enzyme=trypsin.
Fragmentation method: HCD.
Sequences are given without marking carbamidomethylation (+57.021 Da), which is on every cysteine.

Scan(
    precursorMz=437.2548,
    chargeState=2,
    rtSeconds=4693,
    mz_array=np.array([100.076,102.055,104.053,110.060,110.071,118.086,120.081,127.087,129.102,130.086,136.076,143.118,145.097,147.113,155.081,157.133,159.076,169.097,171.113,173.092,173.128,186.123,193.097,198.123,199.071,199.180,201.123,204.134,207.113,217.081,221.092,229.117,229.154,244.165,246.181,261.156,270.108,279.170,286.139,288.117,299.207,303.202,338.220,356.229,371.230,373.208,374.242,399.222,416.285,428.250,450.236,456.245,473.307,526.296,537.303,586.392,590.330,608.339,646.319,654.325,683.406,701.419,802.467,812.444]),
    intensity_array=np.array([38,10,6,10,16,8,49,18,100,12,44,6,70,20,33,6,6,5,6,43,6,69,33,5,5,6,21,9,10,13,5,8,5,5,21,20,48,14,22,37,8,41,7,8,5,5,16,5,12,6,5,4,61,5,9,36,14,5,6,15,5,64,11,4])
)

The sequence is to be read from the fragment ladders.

Precursor m/z 437.2548 at 2+ works out to 872.495 Da neutral mass.

y ladder as read from the C-terminus, with water plus a proton (19.018) as the base:
y1 118.086: +99.068 = V
y2 246.181: +128.095 = K
y3 303.202: +57.021 = G
y4 416.285: +113.083 = L/I
y5 473.307: +57.022 = G
y6 586.392: +113.085 = L/I
y7 701.419: +115.027 = D
y8 802.467: +101.048 = T
How far from the last y ion to MH+? 71.04 = A

Start at 1.007 (a proton) and follow the b series from the N-terminus:
b2 173.092: +172.085 = a gap (could be A + T, in either order)
b3 288.117: +115.025 = D

The matched peptide is ATDLGLGKV, calculated mass 872.497 Da. The mass differences alone cannot distinguish L from I.

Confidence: 99%
Matched peaks: y1-H2O 100.076, y1 118.086, int(LG-CO) 143.118, a2 145.097, b2-H2O 155.081, int(LG) 171.113, b2 173.092, int(GK) 186.123, int(TD-H2O) 199.071, int(DL-CO) 201.123, int(TD) 217.081, int(DL) 229.117, y2-NH3 229.154, y2 246.181, b3-H2O 270.108, int(DLG) 286.139, b3 288.117, int(LGK) 299.207, y3 303.202, int(GLGK) 356.229, int(DLGL) 399.222, y4 416.285, parent-H2O^2 428.250, y5 473.307, y6 586.392, y7-H2O 683.406, y7 701.419, y8 802.467